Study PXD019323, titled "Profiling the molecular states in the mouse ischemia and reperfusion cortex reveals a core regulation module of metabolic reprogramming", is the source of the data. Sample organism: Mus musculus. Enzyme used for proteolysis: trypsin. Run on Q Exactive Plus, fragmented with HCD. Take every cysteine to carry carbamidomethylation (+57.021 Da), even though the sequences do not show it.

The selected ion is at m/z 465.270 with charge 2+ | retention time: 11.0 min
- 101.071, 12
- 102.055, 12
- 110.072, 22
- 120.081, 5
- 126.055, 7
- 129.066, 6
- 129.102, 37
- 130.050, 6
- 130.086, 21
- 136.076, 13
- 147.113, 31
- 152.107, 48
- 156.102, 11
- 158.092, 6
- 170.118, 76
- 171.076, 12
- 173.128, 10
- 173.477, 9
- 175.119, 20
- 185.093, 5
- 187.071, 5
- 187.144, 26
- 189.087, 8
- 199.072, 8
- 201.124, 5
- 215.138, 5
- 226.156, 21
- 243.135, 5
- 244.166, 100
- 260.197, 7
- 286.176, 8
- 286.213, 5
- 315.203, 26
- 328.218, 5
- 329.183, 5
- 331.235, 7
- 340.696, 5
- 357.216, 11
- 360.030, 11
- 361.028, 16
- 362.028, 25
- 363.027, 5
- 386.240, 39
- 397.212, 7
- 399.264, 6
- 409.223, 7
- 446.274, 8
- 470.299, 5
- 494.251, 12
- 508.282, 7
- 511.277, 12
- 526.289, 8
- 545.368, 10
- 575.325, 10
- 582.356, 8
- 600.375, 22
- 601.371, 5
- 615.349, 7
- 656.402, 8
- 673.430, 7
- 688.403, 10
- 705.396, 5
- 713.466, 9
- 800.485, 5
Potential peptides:
1. ESLK[+86.0368]AAPK (0.90)
Mods: hydroxyisobutyrylation on K4
Chemical formula: C41H72N10O14
Matched intensity: 40%
Cleavages seen: 6 of 7
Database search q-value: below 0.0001
Protein match: Microtubule-associated protein 1A (Map1a, Q9QYR6)
Residues: 321-328
Precursor neutral mass: 928.525 Da
Order not shown by the fragments: S2-L3
What each peak is: y1 at 147.113 | y2 at 244.166 | y3 at 315.203 | y4 at 386.240 | y5 at 600.375 | y7 at 800.485 | y1-H2O at 129.102 | y1-NH3 at 130.086 | y2-H2O at 226.156 | b2-H2O at 199.072 | b4-H2O at 526.289 | a1 at 102.055 | a2 at 189.087 | int. K[+86.0368]AA at 357.216 | int. LK[+86.0368]A at 399.264 | int. LK[+86.0368]AA at 470.299